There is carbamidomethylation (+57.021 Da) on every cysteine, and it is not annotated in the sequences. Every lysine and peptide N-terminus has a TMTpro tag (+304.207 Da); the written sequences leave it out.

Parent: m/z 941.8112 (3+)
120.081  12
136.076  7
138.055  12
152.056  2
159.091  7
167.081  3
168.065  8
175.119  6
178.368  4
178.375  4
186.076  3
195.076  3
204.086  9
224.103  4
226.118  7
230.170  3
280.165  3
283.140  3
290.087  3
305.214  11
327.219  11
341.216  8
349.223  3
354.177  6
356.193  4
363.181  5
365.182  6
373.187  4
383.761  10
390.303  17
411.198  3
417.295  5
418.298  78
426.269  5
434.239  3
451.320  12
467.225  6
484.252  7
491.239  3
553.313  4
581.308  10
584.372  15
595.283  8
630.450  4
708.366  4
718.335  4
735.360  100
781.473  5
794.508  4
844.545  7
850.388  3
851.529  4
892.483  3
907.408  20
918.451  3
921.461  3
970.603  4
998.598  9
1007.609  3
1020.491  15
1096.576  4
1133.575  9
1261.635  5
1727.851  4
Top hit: IPS[Phospho]PIGFPSGPQQLLGDPFQGMR (0.99)
PTMs: phosphorylation on S3 | Error: -1.2 ppm | Cleavages seen: 12 of 22 | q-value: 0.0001 | From protein: Eukaryotic translation initiation factor 4E transporter (Eif4enif1, Q9EST3) | Protein positions: 584-606 | Taxon: Mus musculus | Neutral mass: 2822.412 Da | Order not shown by the fragments: P2-I5, G6-F7, P8-Q12, P18-F19, G21-M22
What each peak is: y(1) at 175.119, y(3) at 363.181, y(4) at 491.239, y(6) at 735.360, y(7) at 850.388, y(8) at 907.408, y(9) at 1020.491, y(10) at 1133.575, y(11) at 1261.635, y(16) at 1727.851, b(1) at 418.298, b(5) at 892.483, b(7) at 1096.576, y(6)-NH3 at 718.335, b(3)-H3PO4 at 584.372, b(5)-H3PO4 at 794.508, b(6)-H3PO4 at 851.529, b(7)-H3PO4 at 998.598, a(1) at 390.303, int PQ at 226.118, int GPQ at 283.140, int PQQ at 354.177, int PFQ at 373.187, int GPQQ at 411.198, int PSGPQ at 467.225, int PSGPQQ at 595.283, Imm-F at 120.081, tag ion at 305.214

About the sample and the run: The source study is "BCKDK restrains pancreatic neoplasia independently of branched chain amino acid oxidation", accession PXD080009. Material from Mus musculus was analysed. Enzyme: trypsin. Which instrument and fragmentation? Orbitrap Fusion Lumos and HCD.